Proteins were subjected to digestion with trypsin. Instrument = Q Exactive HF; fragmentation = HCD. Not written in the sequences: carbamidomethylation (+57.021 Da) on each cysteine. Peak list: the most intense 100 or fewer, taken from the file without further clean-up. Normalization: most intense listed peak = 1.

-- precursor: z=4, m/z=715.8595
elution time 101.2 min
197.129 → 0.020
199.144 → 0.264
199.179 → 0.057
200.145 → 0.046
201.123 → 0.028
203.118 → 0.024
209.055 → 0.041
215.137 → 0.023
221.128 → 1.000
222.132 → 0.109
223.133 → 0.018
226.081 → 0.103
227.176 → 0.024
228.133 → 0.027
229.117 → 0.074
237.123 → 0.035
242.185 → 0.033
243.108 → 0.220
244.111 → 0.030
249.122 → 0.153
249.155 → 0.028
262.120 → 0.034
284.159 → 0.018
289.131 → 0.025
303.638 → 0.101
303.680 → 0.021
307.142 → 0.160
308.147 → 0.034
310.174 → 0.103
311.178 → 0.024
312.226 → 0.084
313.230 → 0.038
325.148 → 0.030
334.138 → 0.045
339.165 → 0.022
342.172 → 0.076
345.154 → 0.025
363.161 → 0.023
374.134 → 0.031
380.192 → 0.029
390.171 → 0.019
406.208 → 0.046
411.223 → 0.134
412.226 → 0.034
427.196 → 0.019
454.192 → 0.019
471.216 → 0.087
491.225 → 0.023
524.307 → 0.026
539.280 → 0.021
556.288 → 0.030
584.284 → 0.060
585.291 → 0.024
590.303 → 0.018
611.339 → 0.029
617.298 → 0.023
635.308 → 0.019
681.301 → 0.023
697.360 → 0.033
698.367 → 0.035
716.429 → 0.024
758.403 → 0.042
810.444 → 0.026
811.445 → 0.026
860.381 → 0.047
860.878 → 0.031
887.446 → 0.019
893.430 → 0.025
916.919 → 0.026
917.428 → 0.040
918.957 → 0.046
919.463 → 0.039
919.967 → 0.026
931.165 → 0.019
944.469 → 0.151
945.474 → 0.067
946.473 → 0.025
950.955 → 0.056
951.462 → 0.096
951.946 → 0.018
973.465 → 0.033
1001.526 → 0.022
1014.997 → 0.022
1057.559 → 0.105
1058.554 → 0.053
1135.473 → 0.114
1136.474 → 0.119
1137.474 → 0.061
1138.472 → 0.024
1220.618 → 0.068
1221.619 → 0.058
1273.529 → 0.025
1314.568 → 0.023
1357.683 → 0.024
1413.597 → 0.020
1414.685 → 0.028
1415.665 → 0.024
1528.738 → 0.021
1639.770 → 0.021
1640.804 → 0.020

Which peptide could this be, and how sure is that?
{"TFNQVEIKPEM(+15.99)IGHYLGEFSITYK": "very high"}

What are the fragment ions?
| m/z | ion |
|---|---|
| 197.129 | int. IT-H2O |
| 201.123 | int. SI |
| 215.137 | int. IT |
| 221.128 | a2 |
| 222.132 | a2 M+1 |
| 223.133 | a2 M+2 |
| 228.133 | int. QV |
| 229.117 | int. VE |
| 242.185 | int. IK |
| 243.108 | int. NQ |
| 244.111 | int. NQ M+1 |
| 249.122 | b2 |
| 262.120 | int. FN |
| 310.174 | y2 |
| 311.178 | y2 M+1 |
| 334.138 | int. GEF |
| 345.154 | b3-H2O |
| 363.161 | b3 |
| 374.134 | int. PEM(+15.99) |
| 390.171 | int. EM(+15.99)I |
| 411.223 | y3 |
| 412.226 | y3 M+1 |
| 471.216 | int. NQVE |
| 491.225 | b4 |
| 524.307 | y4 |
| 611.339 | y5 |
| 681.301 | int. PEM(+15.99)IGH |
| 758.403 | y6 |
| 887.446 | y7 |
| 893.430 | b15-H2O++ |
| 918.957 | y16-CH4SO++ |
| 919.463 | y16-CH4SO++ M+1 |
| 919.967 | y16-CH4SO++ M+2 |
| 944.469 | y8 |
| 945.474 | y8 M+1 |
| 946.473 | y8 M+2 |
| 950.955 | y16++ |
| 951.462 | y16++ M+1 |
| 1014.997 | y17++ |
| 1057.559 | b9 |
| 1058.554 | b9 M+1 |
| 1220.618 | y10 |
| 1221.619 | y10 M+1 |
| 1357.683 | y11 |
| 1414.685 | y12 |
| 1640.804 | b14 |

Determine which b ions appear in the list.
b2, b3, b4, b9 and b14.

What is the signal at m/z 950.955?
It is y16++ at m/z 950.955: the last 16 residues (PEMIGHYLGEFSITYK), charge 2+.